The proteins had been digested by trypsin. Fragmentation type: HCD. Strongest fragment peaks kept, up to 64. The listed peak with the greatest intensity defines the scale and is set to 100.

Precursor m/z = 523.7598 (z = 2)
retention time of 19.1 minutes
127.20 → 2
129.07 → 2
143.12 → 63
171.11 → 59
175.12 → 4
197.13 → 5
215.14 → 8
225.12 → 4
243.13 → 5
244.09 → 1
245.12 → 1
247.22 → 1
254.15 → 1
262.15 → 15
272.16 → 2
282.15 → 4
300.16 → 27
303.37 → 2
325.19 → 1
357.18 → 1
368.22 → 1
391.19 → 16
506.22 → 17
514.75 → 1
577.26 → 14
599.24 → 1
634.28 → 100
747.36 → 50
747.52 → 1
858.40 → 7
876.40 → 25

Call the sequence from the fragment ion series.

For precursor m/z 523.7598 and charge 2+: neutral mass 1045.505 Da.

Series: y; read from: C-terminus; start: water plus a proton (19.018):
y1 175.12: +156.10 = R
y2 262.15: +87.03 = S
y3 391.19: +129.04 = E
y4 506.22: +115.03 = D
y5 577.26: +71.04 = A
y6 634.28: +57.02 = G
y7 747.36: +113.08 = L/I
y8 876.40: +129.04 = E
Whole peptide (MH+) minus the last y ion: 170.11 = a gap consistent with A + V, or G + L/I

b series, read from the N-terminus, starting from a proton (1.007):
b2 171.11: +170.10 = a gap consistent with A + V, or G + L/I
b3 300.16: +129.05 = E

Sequence with mass gaps: [170.10]ELGADESR. L = Leu or Ile.

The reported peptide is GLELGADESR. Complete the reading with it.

170.10: GL, 170.106 by calculation
Total: 1045.504 Da calculated, 1045.505 Da from the precursor.

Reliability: 0.99
Peak identities: 634.28: y6, 143.12: a2, 171.11: b2, 747.36: y7, 300.16: b3, 876.40: y8, 506.22: y4, 391.19: y3, 262.15: y2, 577.26: y5, 215.14: int LE-CO, 243.13: int LE, 225.12: int LE-H2O, 175.12: y1, 282.15: b3-H2O, 129.07: int GA, 272.16: a3, 514.75: p-H2O++, 357.18: int LGAD, 245.12: y2-NH3, 244.09: int GAD